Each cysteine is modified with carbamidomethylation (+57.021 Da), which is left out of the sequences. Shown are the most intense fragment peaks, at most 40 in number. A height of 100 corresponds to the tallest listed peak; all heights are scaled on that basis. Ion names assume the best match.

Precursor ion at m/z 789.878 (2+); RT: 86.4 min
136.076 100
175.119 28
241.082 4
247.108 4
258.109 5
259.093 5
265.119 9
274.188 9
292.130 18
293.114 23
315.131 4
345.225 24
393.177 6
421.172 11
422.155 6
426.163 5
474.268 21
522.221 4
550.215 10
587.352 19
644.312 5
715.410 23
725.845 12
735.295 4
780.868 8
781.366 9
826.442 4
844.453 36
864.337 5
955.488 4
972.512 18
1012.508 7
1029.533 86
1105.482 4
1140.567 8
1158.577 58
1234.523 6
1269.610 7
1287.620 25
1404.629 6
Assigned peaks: 136.076: Imm-Y | 1029.533: y9 | 1158.577: y10 | 844.453: y7 | 175.119: y1 | 1287.620: y11 | 345.225: y3 | 293.114: internal YE | 715.410: y6 | 474.268: y4 | 587.352: y5 | 292.130: b3 | 972.512: y8 | 725.845: y12++ | 421.172: b4 | 550.215: b5 | 265.119: internal YE-CO | 274.188: y2 | 781.366: precursor-NH3++ | 780.868: precursor-H2O++ | 1140.567: y10-H2O | 1269.610: y11-H2O | 1012.508: y9-NH3 | 422.155: internal YEE | 1404.629: b13 | 1234.523: b11 | 393.177: a4 | 644.312: y11++ | 864.337: b8 | 258.109: internal QE | 259.093: internal EE | 241.082: internal EE-H2O | 315.131: internal EGQ | 826.442: y7-H2O | 1105.482: b10 | 955.488: y8-NH3 | 735.295: b7 | 522.221: a5
What it could be:
1) GAYEEGQEQLEAVR [0.99]
Elemental formula: C66H103N19O26
Monoisotopic mass: 1577.7322 Da
Intensity explained: 99%
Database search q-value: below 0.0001
Measured neutral mass: 1577.741 Da
Order not fixed by the main ion series: G1-A2

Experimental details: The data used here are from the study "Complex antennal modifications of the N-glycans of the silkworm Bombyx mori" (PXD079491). The sample was prepared from Bombyx mori. Conditions of this sample: extract: HILIC glycopeptide enrichment, trypsin in-solution digest. Enzyme used for proteolysis: trypsin. The fragmentation method was HCD, and the measurements were made on Q Exactive HF.